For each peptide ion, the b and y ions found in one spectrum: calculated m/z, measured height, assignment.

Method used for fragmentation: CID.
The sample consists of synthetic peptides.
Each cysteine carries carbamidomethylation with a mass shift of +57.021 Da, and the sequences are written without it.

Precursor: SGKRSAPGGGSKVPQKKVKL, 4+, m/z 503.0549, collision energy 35
"470.321","100" (y(8)^2) / "474.965","67" (y(14)^3) / "420.787","27" (y(7)^2) / "585.323","17" (b(13)^2) / "587.326","17" (b(6)) / "663.417","17" (y(13)^2)
"711.943","15" (y(14)^2) / "465.588","14" (b(15)^3) / "584.008","14" (b(18)^3) / "626.706","14" (b(19)^3) / "535.789","12" (b(12)^2) / "390.551","8" (b(13)^3)
"487.360","8" (y(4)) / "471.741","7" (b(11)^2) / "615.455","7" (y(5)) / "634.906","7" (y(12)^2) / "280.860","6" (y(7)^3) / "840.567","6" (y(7))
"342.693","5" (b(7)^2) / "550.985","5" (b(17)^3) / "577.885","5" (y(10)^2) / "606.395","5" (y(11)^2) / "294.167","4" (b(6)^2) / "422.902","4" (b(14)^3)
"622.386","4" (y(18)^3) / "356.581","3" (y(9)^3) / "357.528","3" (b(12)^3) / "371.204","3" (b(8)^2) / "404.599","3" (y(11)^3) / "423.606","3" (y(12)^3)
"429.257","3" (b(4)) / "579.688","3" (y(17)^3) / "633.849","3" (b(14)^2) / "260.197","2" (y(2)) / "428.225","2" (b(10)^2) / "534.369","2" (y(9)^2)
"697.879","2" (b(15)^2) / "313.883","1" (y(8)^3) / "385.592","1" (y(10)^3) / "527.654","1" (y(16)^3) / "641.393","1" (y(19)^3) / "741.400","1" (b(8))
"743.514","1" (y(6)) / "761.926","1" (b(16)^2) / "875.508","1" (b(18)^2)

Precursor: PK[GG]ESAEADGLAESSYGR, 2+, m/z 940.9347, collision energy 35
"569.268","100" (y(5)) / "769.348","91" (y(7)) / "1125.517","91" (y(11)) / "1541.671","67" (y(15)) / "1412.629","63" (y(14)) / "1054.480","58" (y(10))
"1254.560","55" (y(12)) / "756.352","52" (b(6)) / "698.310","51" (y(6)) / "827.389","40" (b(7)) / "627.310","39" (b(5)) / "1112.522","39" (b(10))
"469.241","38" (b(3)) / "340.198","33" (b(2)) / "1325.597","31" (y(13)) / "1312.602","30" (b(12)) / "892.408","26" (y(16)^2) / "1183.559","21" (b(11))
"482.236","18" (y(4)) / "556.273","14" (b(4)) / "395.204","13" (y(3)) / "882.432","13" (y(8)) / "627.784","10" (y(12)^2) / "1399.634","8" (b(13))
"470.230","7" (y(9)^2) / "999.438","7" (b(9)) / "1649.729","6" (b(15)) / "556.765","5" (b(10)^2) / "1486.666","5" (b(14)) / "771.339","4" (y(15)^2)
"441.719","3" (y(8)^2) / "592.283","3" (b(11)^2) / "700.320","3" (b(13)^2) / "1706.750","3" (b(16)) / "656.804","2" (b(12)^2) / "825.368","2" (b(15)^2)
"853.879","2" (b(16)^2) / "663.302","1" (y(13)^2)

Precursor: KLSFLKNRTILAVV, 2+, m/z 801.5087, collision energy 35
"742.969","100" (b(13)^2) / "693.435","41" (b(12)^2) / "657.916","18" (b(11)^2) / "601.374","5" (b(10)^2) / "737.461","5" (y(13)^2) / "885.552","5" (y(8))
"1013.647","5" (y(9)) / "717.466","4" (b(6)) / "771.509","4" (y(7)) / "589.371","3" (b(5)) / "680.919","3" (y(12)^2) / "1201.742","3" (b(10))
"1126.731","2" (y(10)) / "1273.799","2" (y(11)) / "637.403","1" (y(11)^2) / "831.509","1" (b(7)) / "1088.657","1" (b(9)) / "1314.826","1" (b(11))
"1360.831","1" (y(12))

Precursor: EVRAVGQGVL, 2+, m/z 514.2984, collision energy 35
"448.751","100" (b(9)^2) / "399.217","14" (b(8)^2) / "555.325","12" (b(5)) / "797.426","12" (b(8)) / "473.272","11" (y(5)) / "740.405","8" (b(7))
"385.219","6" (b(3)) / "896.495","6" (b(9)) / "288.192","5" (y(3)) / "400.243","4" (y(8)^2) / "416.250","4" (y(4)) / "456.257","4" (b(4))
"612.346","3" (b(6)) / "799.478","3" (y(8)) / "229.118","2" (b(2)) / "370.706","2" (b(7)^2) / "572.340","2" (y(6)) / "643.377","2" (y(7))
"231.170","1" (y(2))

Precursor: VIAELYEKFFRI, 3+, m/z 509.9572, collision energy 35
"658.356","100" (y(10)^2) / "714.898","6" (y(11)^2) / "213.160","4" (b(2)) / "622.837","2" (y(9)^2)

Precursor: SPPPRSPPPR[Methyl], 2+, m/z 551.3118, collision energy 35
"459.269","100" (y(8)^2) / "480.293","54" (y(4)) / "567.325","54" (y(5)) / "535.299","52" (b(5)) / "507.796","38" (y(9)^2) / "622.331","26" (b(6))
"820.479","21" (y(7)) / "913.489","18" (b(9)) / "185.092","14" (b(2)) / "189.135","14" (y(1)) / "408.722","13" (b(8)^2) / "917.532","10" (y(8))
"383.240","9" (y(3)) / "457.248","9" (b(9)^2) / "360.195","7" (b(7)^2) / "816.436","7" (b(8)) / "362.217","6" (y(6)^2) / "282.145","5" (b(3))
"286.187","5" (y(2)) / "410.743","5" (y(7)^2) / "379.198","3" (b(4)) / "719.383","3" (b(7)) / "268.153","2" (b(5)^2) / "284.166","1" (y(5)^2)

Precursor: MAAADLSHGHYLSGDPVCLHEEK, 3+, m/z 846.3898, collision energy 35
"763.838","100" (b(15)^2) / "1011.493","81" (y(8)) / "1168.042","35" (y(21)^2) / "506.250","28" (y(8)^2) / "1097.005","22" (y(19)^2) / "815.372","21" (y(6))
"982.950","21" (y(17)^2) / "1132.524","21" (y(20)^2) / "1270.573","20" (y(11)) / "634.298","19" (b(12)^2) / "1039.492","15" (y(18)^2) / "1131.507","15" (b(21)^2)
"1183.541","15" (y(10)) / "1526.669","15" (b(15)) / "577.756","14" (b(11)^2) / "797.361","14" (b(8)) / "677.814","12" (b(13)^2) / "991.441","12" (b(10))
"496.224","10" (b(10)^2) / "563.763","10" (y(9)^2) / "773.864","10" (y(13)^2) / "939.434","10" (y(16)^2) / "1203.561","10" (y(22)^2) / "542.257","9" (y(4))
"870.904","9" (y(15)^2) / "1066.986","9" (b(20)^2) / "998.456","8" (b(19)^2) / "706.325","7" (b(14)^2) / "812.365","7" (b(16)^2) / "1154.505","7" (b(11))
"1196.028","6" (b(22)^2) / "941.914","5" (b(18)^2) / "1126.520","5" (y(9)) / "1383.657","5" (y(12)) / "408.189","4" (y(6)^2) / "460.186","4" (b(5))
"573.270","4" (b(6)) / "655.341","4" (y(5)) / "692.332","4" (y(12)^2) / "861.899","4" (b(17)^2) / "1267.589","4" (b(12)) / "274.122","3" (b(3))
"276.155","3" (y(2)) / "405.198","3" (y(3)) / "914.440","3" (y(7)) / "399.184","2" (b(8)^2) / "457.724","2" (y(7)^2) / "592.274","2" (y(10)^2)
"635.790","2" (y(11)^2) / "660.302","2" (b(7)) / "854.383","2" (b(9)) / "1546.721","2" (y(13)) / "271.632","1" (y(4)^2) / "328.174","1" (y(5)^2)

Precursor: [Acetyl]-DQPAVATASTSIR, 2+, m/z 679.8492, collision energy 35
"806.437","100" (y(8)) / "537.301","68" (y(11)^2) / "553.262","59" (b(5)) / "563.315","48" (y(5)) / "735.400","44" (y(7)) / "624.299","34" (b(6))
"454.193","33" (b(4)) / "476.283","27" (y(4)) / "634.352","26" (y(6)) / "1073.595","22" (y(11)) / "375.235","20" (y(3)) / "883.416","20" (b(9))
"725.346","16" (b(7)) / "796.384","15" (b(8)) / "905.505","15" (y(9)) / "601.330","12" (y(12)^2) / "286.103","9" (b(2)) / "383.156","9" (b(3))
"984.463","7" (b(10)) / "288.203","6" (y(2)) / "1071.495","4" (b(11)) / "1184.579","4" (b(12)) / "976.542","3" (y(10)) / "488.775","2" (y(10)^2)
"453.256","1" (y(9)^2) / "1201.654","1" (y(12))

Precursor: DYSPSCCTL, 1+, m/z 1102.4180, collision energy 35
"737.296","100" (y(6)) / "824.328","51" (y(7)) / "971.323","17" (b(8)) / "870.276","9" (b(7)) / "710.245","6" (b(6)) / "553.211","5" (y(4))

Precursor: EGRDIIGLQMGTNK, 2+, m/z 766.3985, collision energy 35
"701.877","100" (y(13)^2) / "848.429","79" (y(8)) / "684.367","76" (b(6)) / "982.532","66" (b(9)) / "854.473","61" (b(8)) / "1113.572","49" (b(10))
"550.265","47" (y(5)) / "961.514","32" (y(9)) / "458.199","30" (b(4)) / "1074.598","28" (y(10)) / "1385.684","26" (b(13)) / "678.324","25" (y(6))
"1271.641","25" (b(12)) / "1170.594","24" (b(11)) / "571.283","22" (b(5)) / "419.225","16" (y(4)) / "791.408","14" (y(7)) / "1189.625","13" (y(11))
"362.203","12" (y(3)) / "741.389","12" (b(7)) / "343.172","9" (b(3)) / "261.156","8" (y(2)) / "693.346","8" (b(13)^2) / "673.366","7" (y(12)^2)
"427.740","6" (b(8)^2) / "557.290","5" (b(10)^2) / "636.324","5" (b(12)^2) / "585.800","4" (b(11)^2) / "371.198","3" (b(7)^2) / "537.802","3" (y(10)^2)
"481.260","2" (y(9)^2) / "424.718","1" (y(8)^2)

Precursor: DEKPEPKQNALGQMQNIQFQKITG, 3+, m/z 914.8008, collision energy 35
"1163.068","100" (b(20)^2) / "1185.615","89" (y(21)^2) / "821.452","52" (y(7)) / "1025.505","52" (b(18)^2) / "1227.116","52" (b(21)^2) / "783.883","44" (b(14)^2)
"1072.568","42" (y(19)^2) / "693.393","30" (y(6)) / "599.267","28" (b(5)) / "961.475","22" (b(17)^2) / "1099.039","22" (b(19)^2) / "847.912","20" (b(15)^2)
"1176.637","17" (y(10)) / "934.536","14" (y(8)) / "1283.658","14" (b(22)^2) / "654.333","12" (b(12)^2) / "803.424","12" (y(14)^2) / "824.415","12" (b(7))
"838.943","12" (y(15)^2) / "895.965","12" (y(16)^2) / "1048.579","12" (y(9)) / "418.266","11" (y(4)) / "625.822","11" (b(11)^2) / "718.362","11" (b(13)^2)
"546.325","9" (y(5)) / "1307.678","9" (y(11)) / "1492.758","9" (y(13)) / "569.280","8" (b(10)^2) / "470.225","6" (b(4)) / "533.762","6" (b(9)^2)
"696.320","6" (b(6)) / "1137.553","6" (b(10)) / "1250.638","6" (b(11)) / "373.172","5" (b(3)) / "411.229","5" (y(7)^2) / "524.793","5" (y(9)^2)
"952.473","5" (b(8)) / "1435.736","5" (y(12)) / "467.771","3" (y(8)^2) / "1024.041","3" (y(18)^2) / "1066.516","3" (b(9)) / "290.171","2" (y(3))
"412.711","2" (b(7)^2) / "959.994","2" (y(17)^2) / "1137.089","2" (y(20)^2) / "1249.663","2" (y(22)^2) / "1566.758","2" (b(14)) / "1605.842","2" (y(14))

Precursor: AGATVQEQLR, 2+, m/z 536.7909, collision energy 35
"673.363","100" (y(5)) / "528.278","49" (b(6)) / "545.304","38" (y(4)) / "772.431","35" (y(6)) / "472.762","23" (y(8)^2) / "416.262","19" (y(3))
"400.219","16" (b(5)) / "873.479","15" (y(7)) / "288.203","13" (y(2)) / "437.243","12" (y(7)^2) / "898.463","11" (b(9)) / "175.119","9" (y(1))
"301.151","9" (b(4)) / "501.272","8" (y(9)^2) / "785.379","8" (b(8)) / "337.185","6" (y(5)^2) / "657.320","6" (b(7)) / "386.719","5" (y(6)^2)
"200.103","4" (b(3)) / "944.516","2" (y(8))

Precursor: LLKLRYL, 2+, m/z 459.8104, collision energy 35
"346.726","100" (y(5)^2) / "692.445","89" (y(5)) / "403.268","66" (y(6)^2) / "564.350","65" (y(4)) / "451.266","33" (y(3)) / "394.263","25" (b(6)^2)
"787.519","21" (b(6)) / "295.165","20" (y(2)) / "227.175","15" (b(2)) / "624.456","14" (b(5)) / "805.529","7" (y(6)) / "468.354","4" (b(4))
"132.102","3" (y(1)) / "355.270","3" (b(3)) / "234.681","2" (b(4)^2) / "312.731","2" (b(5)^2)

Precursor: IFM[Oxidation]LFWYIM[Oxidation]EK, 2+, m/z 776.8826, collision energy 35
"885.417","100" (y(6)) / "699.338","80" (y(5)) / "1032.486","80" (y(7)) / "668.348","70" (b(5)) / "720.341","70" (y(10)^2) / "646.806","60" (y(9)^2)
"536.275","50" (y(4)) / "854.427","40" (b(6)) / "1017.490","40" (b(7)) / "1130.574","40" (b(8)) / "408.195","30" (b(3)) / "423.191","30" (y(3))
"573.289","30" (y(8)^2) / "1145.570","30" (y(8)) / "1292.605","30" (y(9)) / "521.279","20" (b(4)) / "1277.610","20" (b(9)) / "261.160","10" (b(2))